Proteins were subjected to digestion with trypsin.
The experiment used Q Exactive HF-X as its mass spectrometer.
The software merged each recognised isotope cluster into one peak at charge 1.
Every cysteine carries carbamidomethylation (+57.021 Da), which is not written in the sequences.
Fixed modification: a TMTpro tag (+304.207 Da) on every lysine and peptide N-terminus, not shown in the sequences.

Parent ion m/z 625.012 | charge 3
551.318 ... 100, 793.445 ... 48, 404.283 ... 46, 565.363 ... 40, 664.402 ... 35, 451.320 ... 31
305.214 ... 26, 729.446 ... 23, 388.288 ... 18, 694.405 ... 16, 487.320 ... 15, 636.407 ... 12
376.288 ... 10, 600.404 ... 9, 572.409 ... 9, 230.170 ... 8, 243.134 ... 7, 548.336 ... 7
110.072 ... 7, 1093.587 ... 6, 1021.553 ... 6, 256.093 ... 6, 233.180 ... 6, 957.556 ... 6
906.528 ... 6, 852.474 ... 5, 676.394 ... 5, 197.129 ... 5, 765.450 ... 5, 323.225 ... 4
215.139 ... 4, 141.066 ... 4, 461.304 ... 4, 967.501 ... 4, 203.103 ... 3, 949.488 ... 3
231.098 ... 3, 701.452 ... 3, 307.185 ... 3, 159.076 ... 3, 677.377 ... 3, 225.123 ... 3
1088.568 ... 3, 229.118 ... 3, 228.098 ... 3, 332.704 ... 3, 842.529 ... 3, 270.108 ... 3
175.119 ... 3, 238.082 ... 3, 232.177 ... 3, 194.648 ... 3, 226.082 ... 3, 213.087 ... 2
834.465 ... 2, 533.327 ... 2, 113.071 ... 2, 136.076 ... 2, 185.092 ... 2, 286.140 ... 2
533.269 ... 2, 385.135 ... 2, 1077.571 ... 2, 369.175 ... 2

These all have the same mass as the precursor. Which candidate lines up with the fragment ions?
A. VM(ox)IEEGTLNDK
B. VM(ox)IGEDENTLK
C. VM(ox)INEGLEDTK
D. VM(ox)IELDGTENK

VM(ox)IELDGTENK, labeled D. b and y ions with a match: 5 for A, 4 for B, 4 for C and 11 for D.

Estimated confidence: confident
Fragment ions: 141.066 is internal GT-H2O; 159.076 is internal GT; 203.103 is internal TE-CO; 213.087 is internal TE-H2O; 215.139 is internal IE-CO; 225.123 is internal IE-H2O; 229.118 is internal LD; 231.098 is internal TE; 243.134 is internal IE; 286.140 is internal LDG; 305.214 is tag ion; 376.288 is a(1); 404.283 is b(1); 451.320 is y(1); 487.320 is b(2)-CH4SO; 548.336 is y(2)-NH3; 551.318 is b(2); 565.363 is y(2); 600.404 is b(3)-CH4SO; 636.407 is a(3); 664.402 is b(3); 676.394 is y(3)-H2O; 677.377 is y(3)-NH3; 694.405 is y(3); 729.446 is b(4)-CH4SO; 765.450 is a(4); 793.445 is b(4); 834.465 is y(5)-H2O; 842.529 is b(5)-CH4SO; 852.474 is y(5); 906.528 is b(5); 949.488 is y(6)-H2O; 957.556 is b(6)-CH4SO; 967.501 is y(6); 1021.553 is b(6)